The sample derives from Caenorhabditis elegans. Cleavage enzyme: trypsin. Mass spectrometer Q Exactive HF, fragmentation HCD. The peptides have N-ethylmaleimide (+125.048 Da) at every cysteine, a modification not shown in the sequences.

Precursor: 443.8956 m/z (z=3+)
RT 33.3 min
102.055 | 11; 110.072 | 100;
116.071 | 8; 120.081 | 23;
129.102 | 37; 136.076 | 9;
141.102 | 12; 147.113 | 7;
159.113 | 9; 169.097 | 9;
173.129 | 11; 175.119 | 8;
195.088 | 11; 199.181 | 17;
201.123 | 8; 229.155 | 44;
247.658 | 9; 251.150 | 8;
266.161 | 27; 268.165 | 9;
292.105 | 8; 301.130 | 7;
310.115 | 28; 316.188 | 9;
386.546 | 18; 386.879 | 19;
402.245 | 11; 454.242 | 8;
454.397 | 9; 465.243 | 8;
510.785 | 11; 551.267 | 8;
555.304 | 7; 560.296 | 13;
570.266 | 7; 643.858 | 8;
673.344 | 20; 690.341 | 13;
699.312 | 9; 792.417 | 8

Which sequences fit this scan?
DGHLFEHHKPL [0.99]

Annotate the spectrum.
110.072,Imm-H
229.155,y2
310.115,b3
266.161,internal HK
120.081,Imm-F
386.879,y9^3+ 13C
386.546,y9^3+
510.785,y8^2+
102.055,Imm-E
195.088,internal GH
699.312,b6
247.658,y4^2+
316.188,y5^2+
551.267,b9^2+
251.150,internal HL
292.105,b3-H2O
454.242,y7^2+
570.266,b5